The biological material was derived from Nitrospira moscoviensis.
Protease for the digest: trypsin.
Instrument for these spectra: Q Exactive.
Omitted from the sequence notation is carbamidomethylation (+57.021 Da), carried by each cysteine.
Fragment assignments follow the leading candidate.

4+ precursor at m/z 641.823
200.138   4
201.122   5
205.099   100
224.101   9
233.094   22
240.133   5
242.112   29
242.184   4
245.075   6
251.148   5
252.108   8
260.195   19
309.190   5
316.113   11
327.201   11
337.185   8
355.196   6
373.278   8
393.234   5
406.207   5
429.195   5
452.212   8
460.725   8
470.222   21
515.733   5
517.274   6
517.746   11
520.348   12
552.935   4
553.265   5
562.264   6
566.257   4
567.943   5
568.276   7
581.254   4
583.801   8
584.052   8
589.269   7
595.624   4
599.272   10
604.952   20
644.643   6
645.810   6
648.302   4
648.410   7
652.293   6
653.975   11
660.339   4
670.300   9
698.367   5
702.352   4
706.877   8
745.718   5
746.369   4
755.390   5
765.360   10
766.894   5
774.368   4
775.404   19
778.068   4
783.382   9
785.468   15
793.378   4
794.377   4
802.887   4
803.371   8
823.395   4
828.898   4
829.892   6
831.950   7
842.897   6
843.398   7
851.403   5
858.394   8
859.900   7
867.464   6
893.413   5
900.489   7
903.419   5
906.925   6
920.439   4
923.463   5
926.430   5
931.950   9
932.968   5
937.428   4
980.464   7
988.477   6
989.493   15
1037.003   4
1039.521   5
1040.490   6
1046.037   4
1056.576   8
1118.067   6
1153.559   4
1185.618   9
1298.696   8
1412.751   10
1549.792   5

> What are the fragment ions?
- 260.195: y2 +LK
- 373.278: y3 +L
- 520.348: y4 +F
- 648.410: y5 +Q
- 785.468: y6 +H
- 393.234: y6^2
- 900.489: y7 +D
- 1056.576: y8 +K[+27.9949]
- 1185.618: y9 +E
- 1298.696: y10 +L
- 1412.751: y11 +N
- 706.877: y11^2
- 1549.792: y12 +H
- 775.404: y12^2
- 517.274: y12^3
- 831.950: y13^2 +L
- 867.464: y14^2 +A
- 989.493: y16^2 +DE
- 1046.037: y17^2 +L
- 1118.067: y19^2 +GS
- 745.718: y19^3
- 778.068: y20^3 +P
- 583.801: y20^4
- 233.094: b2 +TM
- 242.184: y2-H2O
- 698.367: y11-NH3^2
- 766.894: y12-NH3^2
- 923.463: y15-NH3^2
- 205.099: a2
- 201.122: internal SL
- 224.101: internal PGS-H2O
- 242.112: internal PGS
- 245.075: internal DE
- 251.148: internal LH
- 252.108: internal HN
- 316.113: internal DEA
- 355.196: internal PGSL
- 429.195: internal LDEA
- 470.222: internal PGSLD
- 584.052: y20^4 isotope

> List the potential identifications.
TMPGSLDEALHNLEK[+27.9949]DHQFLLK (90%)